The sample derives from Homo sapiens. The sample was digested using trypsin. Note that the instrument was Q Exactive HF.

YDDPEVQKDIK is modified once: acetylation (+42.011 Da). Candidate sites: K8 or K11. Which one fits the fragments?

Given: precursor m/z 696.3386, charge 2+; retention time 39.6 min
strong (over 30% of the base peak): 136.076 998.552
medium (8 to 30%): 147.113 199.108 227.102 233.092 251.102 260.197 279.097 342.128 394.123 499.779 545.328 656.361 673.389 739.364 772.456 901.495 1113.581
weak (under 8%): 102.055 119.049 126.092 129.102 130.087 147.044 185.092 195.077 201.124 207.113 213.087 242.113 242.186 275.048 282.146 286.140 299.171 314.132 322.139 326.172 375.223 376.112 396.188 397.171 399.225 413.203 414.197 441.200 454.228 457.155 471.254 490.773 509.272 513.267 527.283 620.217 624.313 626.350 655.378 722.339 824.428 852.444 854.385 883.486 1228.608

The location is K8: YDDPEVQK[Acetyl]DIK. What is seen for y1 at 147.113, y2 at 260.197 and y3 at 375.223 fits K8 and does not fit K11.

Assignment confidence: 99%
Assignments: 147.113 y1, 260.197 y2, 375.223 y3, 545.328 y4, 673.389 y5, 772.456 y6, 901.495 y7, 998.552 y8, 499.779 y8^2, 1113.581 y9, 1228.608 y10, 279.097 b2, 394.123 b3, 620.217 b5, 129.102 y1-18, 130.087 y1-17, 242.186 y2-18, 655.378 y5-18, 656.361 y5-17, 883.486 y7-18, 490.773 y8-18^2, 376.112 b3-18, 251.102 a2, 185.092 internal-DP-28, 199.108 internal-PE-28, 213.087 internal-DP, 227.102 internal-PE, 286.140 internal-K[Acetyl]D, 299.171 internal-QK[Acetyl], 326.172 internal-PEV, 342.128 internal-DPE, 399.225 internal-K[Acetyl]DI, 414.197 internal-QK[Acetyl]D, 441.200 internal-DPEV, 454.228 internal-PEVQ, 457.155 internal-DDPE, 513.267 internal-VQK[Acetyl]D, 527.283 internal-EVQK[Acetyl], 739.364 internal-PEVQK[Acetyl]D, 102.055 immonium E, 126.092 immonium K(ac)-17, 136.076 immonium Y